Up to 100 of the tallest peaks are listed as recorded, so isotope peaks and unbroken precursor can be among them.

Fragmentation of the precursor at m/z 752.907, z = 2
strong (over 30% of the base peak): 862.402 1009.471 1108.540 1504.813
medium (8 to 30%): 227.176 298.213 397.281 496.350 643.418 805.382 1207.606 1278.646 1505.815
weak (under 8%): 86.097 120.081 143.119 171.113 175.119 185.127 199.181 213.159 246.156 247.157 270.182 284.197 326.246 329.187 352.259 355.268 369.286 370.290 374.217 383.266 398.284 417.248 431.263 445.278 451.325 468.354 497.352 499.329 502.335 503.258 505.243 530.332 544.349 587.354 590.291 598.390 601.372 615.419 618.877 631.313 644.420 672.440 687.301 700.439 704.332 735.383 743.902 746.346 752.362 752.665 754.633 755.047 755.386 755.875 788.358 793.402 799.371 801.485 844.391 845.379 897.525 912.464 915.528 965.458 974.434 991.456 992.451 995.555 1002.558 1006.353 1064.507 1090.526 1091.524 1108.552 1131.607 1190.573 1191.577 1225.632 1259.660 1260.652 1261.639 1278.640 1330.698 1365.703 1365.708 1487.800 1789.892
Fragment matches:
* 175.119 = y1 +R
* 246.156 = y2 +A
* 374.217 = y3 +Q
* 503.258 = y4 +E
* 590.291 = y5 +S
* 704.332 = y6 +N
* 805.382 = y7 +T
* 862.402 = y8 +G
* 1009.471 = y9 +F
* 505.243 = y9^2
* 1108.540 = y10 +V
* 1207.606 = y11 +V
* 1278.646 = y12 +A
* 227.176 = b2 +LI
* 298.213 = b3 +A
* 397.281 = b4 +V
* 496.350 = b5 +V
* 643.418 = b6 +F
* 700.439 = b7 +G
* 801.485 = b8 +T
* 915.528 = b9 +N
* 1002.558 = b10 +S
* 1131.607 = b11 +E
* 1259.660 = b12 +Q
* 1330.698 = b13 +A
* 687.301 = y6-17
* 788.358 = y7-17
* 844.391 = y8-18
* 845.379 = y8-17
* 991.456 = y9-18
* 992.451 = y9-17
* 1090.526 = y10-18
* 1190.573 = y11-17
* 631.313 = y12-17^2
* 897.525 = b9-18
* 199.181 = a2
* 369.286 = a4
* 468.354 = a5
* 615.419 = a6
* 743.902 = prec-18^2
* 1504.813 = prec
* 143.119 = internal AV-28
* 171.113 = internal AV
* 185.127 = internal IA
* 270.182 = internal AVV
* 284.197 = internal IAV
* 383.266 = internal IAVV
* 417.248 = internal AVVF
* 86.097 = L/I immonium
* 120.081 = F immonium
* 370.290 = a4 13C
* 398.284 = b4 13C
* 497.352 = b5 13C
* 644.420 = b6 13C
* 1091.524 = y10-18 13C
* 1191.577 = y11-17 13C
* 1505.815 = prec 13C
Sequence: LIAVVFGTNSEQAR - 0.99
Modifications: none; Chemical formula: C66H109N19O21; Theoretical neutral mass: 1503.8045 Da; Intensity explained: 93%; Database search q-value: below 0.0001; Stretches of unproven order: none

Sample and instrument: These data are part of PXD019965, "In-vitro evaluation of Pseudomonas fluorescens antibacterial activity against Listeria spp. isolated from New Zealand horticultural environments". organism=Pseudomonas fluorescens. Sample details: material: cells; medium: BHI broth; time: 24 h growth; extract: whole-cell lysate, tryptic digest. Digested with trypsin. Spectrometer: TripleTOF 6600.